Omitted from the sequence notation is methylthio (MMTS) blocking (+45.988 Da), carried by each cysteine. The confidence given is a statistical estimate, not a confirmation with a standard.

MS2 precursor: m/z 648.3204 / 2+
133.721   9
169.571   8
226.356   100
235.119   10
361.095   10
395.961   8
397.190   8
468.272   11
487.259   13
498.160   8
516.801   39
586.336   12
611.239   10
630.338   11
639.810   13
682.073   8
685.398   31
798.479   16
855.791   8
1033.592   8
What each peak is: 487.259 y5 | 586.336 y6 | 685.398 y7 | 798.479 y8 | 468.272 y9(2+) | 516.801 y10(2+) | 361.095 b3 | 498.160 b4 | 611.239 b5 | 639.810 parent-17(2+) | 235.119 int(PH)
Peptide call: NCPHIVVGTPGR
How sure: 99%
Lower-ranked matches: none in contention
Calculated mass: 1294.6274 Da
Share of listed intensity explained: 51%
Protein: Spliceosome RNA helicase DDX39B (DDX39B, Q13838)
Residues: 164-175
Observed mass: 1294.626 Da
Order not fixed by the main ion series: N1-C2, G8-R12

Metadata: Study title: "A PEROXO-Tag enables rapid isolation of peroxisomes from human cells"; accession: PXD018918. The analysed material came from Homo sapiens. Conditions of this sample: strain: HEK293T; material: whole-cell lysate; extract: none (whole-cell digest); pool: Control-PEROXO and HA-PEROXO cells combined, high pH fractionated. Digestion was done with trypsin. The instrument was Q Exactive HF-X.